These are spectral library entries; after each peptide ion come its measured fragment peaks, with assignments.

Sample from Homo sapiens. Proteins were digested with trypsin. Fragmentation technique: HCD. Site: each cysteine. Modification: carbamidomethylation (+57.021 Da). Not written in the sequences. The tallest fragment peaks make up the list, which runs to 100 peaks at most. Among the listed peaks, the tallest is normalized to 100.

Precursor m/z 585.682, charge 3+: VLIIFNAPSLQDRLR
129.102	2	?
136.075	6	?
147.059	2	?
157.133	6	?
170.117	2	?
171.149	6	?
175.053	4	?
175.119	13	y1+
185.128	5	?
185.165	49	a2+
189.069	2	?
191.082	2	?
199.181	81	internal LI-CO
213.160	53	b2+
227.175	60	internal LI
232.076	9	?
233.164	4	internal IF-CO
245.149	4	?
251.067	4	?
260.195	2	?
261.159	4	internal IF
262.119	8	internal FN
281.221	4	?
288.201	4	y2+
292.224	2	?
294.242	14	?
295.239	2	?
298.210	4	?
303.110	4	?
314.172	7	?
321.192	4	?
321.251	2	?
326.244	15	b3+
333.153	6	internal FNA
340.260	9	internal LII
360.131	6	?
371.230	2	?
375.199	4	?
388.253	6	?
398.267	8	?
427.255	5	?
443.210	2	?
444.306	19	y3+
445.302	5	?
446.237	2	internal IFNA
474.261	2	?
484.269	8	y8-NH3++
492.782	18	y8++
517.298	8	?
525.357	2	?
528.303	14	y9++
541.257	4	?
543.316	4	?
556.302	2	?
559.318	4	?
567.372	6	?
568.387	4	b5-H2O+
576.810	2	y10-NH3++
590.803	2	?
621.323	2	?
630.385	16	?
640.373	6	?
649.854	3	y11-H2O++
650.341	4	y11-NH3++
658.858	100	y11++
665.366	2	?
670.357	4	y5-NH3+
678.359	14	?
684.350	6	?
706.887	4	y12-NH3++
707.398	3	?
715.400	91	y12++
741.404	5	?
759.426	28	?
761.419	2	?
763.421	5	y13-NH3++
771.942	93	y13++
797.432	2	?
810.393	2	?
827.464	2	?
828.483	15	y14++
830.462	65	?
866.422	11	?
868.411	7	?
870.470	4	?
943.546	97	?
966.536	6	?
967.534	23	y8-NH3+
969.532	2	?
984.559	9	y8+
994.480	12	?
995.475	13	?
1013.529	2	?
1038.561	6	y9-NH3+
1056.632	16	?
1058.618	2	?
1142.590	2	?
1152.599	5	?
1169.620	2	?
1299.674	3	y11-NH3+
Match confidence: confident, 99%

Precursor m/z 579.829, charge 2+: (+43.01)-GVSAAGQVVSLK
101.071	8	Imm-Q
102.056	9	?
104.053	6	?
115.051	9	?
115.087	12	?
120.081	24	?
127.087	5	?
129.102	52	y1-H2O+
130.086	9	y1-NH3+
131.082	6	?
133.086	6	?
136.076	27	?
137.104	9	?
137.117	13	?
143.082	23	?
144.077	14	?
147.113	20	y1+
155.127	24	?
157.097	40	?
157.134	7	?
159.077	13	?
172.072	39	?
172.108	10	a2+
173.092	6	?
175.119	3	?
179.081	13	?
185.128	21	?
187.108	4	?
187.144	10	?
199.108	7	?
200.103	35	b2+
200.139	10	?
207.077	6	?
211.144	6	?
212.149	9	?
214.119	4	?
226.082	6	?
226.119	14	?
227.103	13	?
228.134	100	?
230.114	9	internal SAA
240.134	15	internal VSA-H2O
244.129	17	?
256.166	4	?
258.145	9	internal VSA
260.197	8	y2+
261.156	10	?
264.098	10	?
269.124	46	b3-H2O+
279.135	9	?
287.135	19	b3+
299.172	39	?
326.171	10	?
327.203	4	internal QVV
340.162	48	b4-H2O+
341.109	11	?
347.228	24	y3+
358.137	6	?
358.172	24	b4+
370.208	16	?
375.201	13	?
397.210	10	?
410.223	4	?
429.210	12	b5+
446.298	9	y4+
471.767	9	y10-NH3++
484.783	21	?
493.757	8	?
515.283	7	?
530.313	3	?
536.344	4	?
545.367	7	y5+
557.785	8	?
572.296	9	?
601.312	4	?
639.274	13	?
642.393	4	?
643.398	8	?
650.314	4	?
661.330	6	?
685.362	22	a8+
713.361	7	b8+
714.390	8	?
718.350	30	?
730.446	55	y7+
752.357	9	?
786.409	28	?
788.389	12	?
789.386	28	?
801.483	65	y8+
860.424	35	?
872.521	28	y9+
890.355	6	?
915.418	7	?
931.462	26	?
933.477	19	?
943.523	7	?
951.500	7	?
959.553	45	y10+
1004.518	24	?
Match confidence: confident, 99%

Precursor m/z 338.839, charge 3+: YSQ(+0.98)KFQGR
119.049	9	?
120.081	4	Imm-F
126.055	1	?
127.087	10	?
129.102	32	?
136.076	100	Imm-Y
147.044	5	?
154.050	2	?
155.082	2	?
169.134	7	?
171.077	3	?
175.119	3	y1+
178.087	2	?
189.087	14	internal SQ(+0.98)-CO
197.129	2	?
217.082	5	internal SQ(+0.98)
223.108	6	a2+
232.140	9	y2+
240.134	7	?
276.135	1	internal FQ
309.672	6	y5-NH3++
318.185	19	y5++
323.832	4	?
327.166	1	?
343.173	4	y3-NH3+
360.199	15	y3+
365.185	1	?
373.701	9	?
381.717	1	?
382.706	4	y6++
399.207	1	?
417.219	1	y7-H2O++
417.709	2	y7-NH3++
426.223	31	y7++
430.245	8	?
472.232	1	?
490.241	2	y4-NH3+
492.247	2	internal SQ(+0.98)KF
507.268	47	y4+
576.325	1	?
618.335	1	y5-NH3+
635.362	22	y5+
663.361	12	?
762.428	4	?
764.408	1	y6+
Match confidence: confident, 99%

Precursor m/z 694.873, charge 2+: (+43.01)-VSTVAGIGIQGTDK
101.071	11	Imm-Q
102.055	19	?
104.053	9	?
115.087	16	a1+
120.081	5	?
129.102	6	y1-H2O+
136.076	12	?
137.103	4	?
137.116	4	?
143.081	18	b1+
143.118	3	?
146.063	20	?
147.113	5	y1+
155.127	11	?
169.060	4	?
169.134	4	?
171.113	4	?
174.058	39	?
185.128	3	?
187.071	18	?
187.144	4	?
190.053	8	?
197.128	5	?
201.123	3	?
207.077	3	?
212.103	5	b2-H2O+
215.139	5	?
228.134	4	internal VAG
230.113	4	b2+
235.107	2	?
254.150	5	internal TVA-H2O
262.140	3	y2+
265.175	3	?
266.159	5	?
270.144	5	internal STV-H2O
272.160	9	internal TVA
278.113	5	?
283.185	9	?
288.155	2	internal STV
295.140	19	?
298.139	4	?
300.130	2	?
300.155	4	?
302.116	3	?
303.101	29	?
313.151	45	b3-H2O+
313.187	5	?
316.186	3	?
331.161	12	b3+
359.193	3	internal STVA
360.122	100	?
365.182	5	?
383.192	13	?
384.223	2	?
394.218	4	?
401.202	6	?
412.219	37	b4-H2O+
420.209	9	y4+
430.230	17	b4+
445.214	3	?
450.232	3	?
473.207	17	?
483.265	10	?
501.267	7	b5+
526.280	4	?
535.288	11	?
548.268	7	y5+
556.244	20	?
558.288	8	b6+
574.254	15	?
581.794	4	?
590.313	4	?
590.806	5	?
598.292	14	?
659.351	3	?
661.352	4	y6+
669.328	8	?
677.326	8	?
684.321	3	?
685.324	50	?
718.373	27	y7+
772.433	2	?
797.406	2	?
798.408	41	?
816.446	2	?
831.459	7	y8+
881.445	3	?
888.478	32	y9+
898.455	5	?
899.456	77	?
959.515	57	y10+
1012.540	7	?
1023.474	3	?
1058.585	8	y11+
1068.559	2	?
1069.564	34	?
1159.626	2	y12+
1180.597	4	?
1198.604	5	?
1246.662	5	y13+
Match confidence: confident, 99%

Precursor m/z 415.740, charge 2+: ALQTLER
110.071	4	?
112.087	2	Imm-R-NH3
120.081	3	?
129.066	2	?
129.102	9	?
130.087	4	?
131.118	2	?
136.075	3	?
147.113	4	?
157.133	87	a2+
158.092	3	y1-NH3+
173.092	2	?
173.128	3	?
175.119	28	y1+
185.092	3	?
185.128	25	b2+
187.144	4	internal TL-CO
189.087	3	?
197.128	2	internal TL-H2O
201.123	3	?
209.126	2	?
212.102	3	internal QT-H2O
213.086	3	?
215.139	5	internal TL
217.081	3	?
225.122	2	internal LE-H2O
230.113	2	internal QT
242.148	5	internal LQ
243.133	3	internal LE
269.124	4	?
280.164	3	?
286.150	4	y2-H2O+
287.133	4	y2-NH3+
296.134	1	?
304.161	17	y2+
305.669	6	?
306.163	5	?
308.159	4	?
310.176	2	?
313.186	3	b3+
314.673	37	y5-H2O++
322.683	3	?
323.680	3	y5++
325.187	1	?
326.169	3	?
337.205	3	?
344.974	1	?
362.704	2	?
371.215	4	y6-H2O++
382.209	2	?
399.233	2	y3-H2O+
400.219	3	y3-NH3+
409.219	2	?
474.264	3	?
500.282	6	y4-H2O+
501.271	2	?
518.292	76	y4+
610.333	2	?
611.314	7	?
613.363	2	?
628.341	31	y5-H2O+
629.327	39	y5-NH3+
631.361	3	?
644.359	3	?
646.350	100	y5+
759.433	3	y6+
760.423	1	?
Match confidence: confident, 98%